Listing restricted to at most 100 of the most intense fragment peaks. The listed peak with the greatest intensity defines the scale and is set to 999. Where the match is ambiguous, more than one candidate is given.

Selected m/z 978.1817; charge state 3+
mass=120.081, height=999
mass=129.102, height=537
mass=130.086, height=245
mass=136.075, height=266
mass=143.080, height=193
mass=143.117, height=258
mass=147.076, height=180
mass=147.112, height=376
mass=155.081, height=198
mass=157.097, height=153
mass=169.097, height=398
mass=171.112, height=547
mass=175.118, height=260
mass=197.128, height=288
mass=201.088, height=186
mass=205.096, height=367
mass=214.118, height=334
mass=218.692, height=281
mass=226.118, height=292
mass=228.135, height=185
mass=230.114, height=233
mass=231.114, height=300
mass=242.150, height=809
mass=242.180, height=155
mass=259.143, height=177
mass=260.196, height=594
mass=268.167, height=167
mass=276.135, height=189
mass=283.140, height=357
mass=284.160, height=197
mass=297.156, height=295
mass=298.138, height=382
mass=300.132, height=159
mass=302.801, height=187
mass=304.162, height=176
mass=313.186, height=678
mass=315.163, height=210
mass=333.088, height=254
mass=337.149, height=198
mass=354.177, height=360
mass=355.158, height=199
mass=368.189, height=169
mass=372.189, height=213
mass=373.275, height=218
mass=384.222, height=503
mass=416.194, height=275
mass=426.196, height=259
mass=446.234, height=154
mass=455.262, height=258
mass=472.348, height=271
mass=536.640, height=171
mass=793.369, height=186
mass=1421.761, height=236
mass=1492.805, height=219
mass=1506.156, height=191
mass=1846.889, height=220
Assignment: FGVSAAAAVAVAAGPAEAAEEKTEFDVILK (prob. 90%)
Calculated mass: 2931.5230 Da | Bonds covered: 8 of 29 | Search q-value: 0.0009 | From protein: Large ribosomal subunit protein bL12 (rplL, B4EYV0) | Residues whose order the peaks leave open: F1-G2, S4-E17, A19-D26
Peak annotations:
120.081 immonium F
242.150 internal-AAV
313.186 internal-AAAV
260.196 y2
129.102 y1-H2O
298.138 internal-PAE
147.112 y1
205.096 b2
214.118 internal-AAA
297.156 internal-AAGP
226.118 internal-AGP
472.348 y4
130.086 y1-NH3
1421.761 y12
230.114 internal-SAA
1492.805 y13
373.275 y3
315.163 internal-GVSA
355.158 internal-GPAE
304.162 b3

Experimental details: Species listed for the study: Candida albicans and Proteus mirabilis HI4320. The sample: strain: HI4320; medium: KBM cell culture medium; treatment: none (unconditioned medium); time: 5 h. Digestion enzyme: trypsin. Which instrument? Q Exactive HF.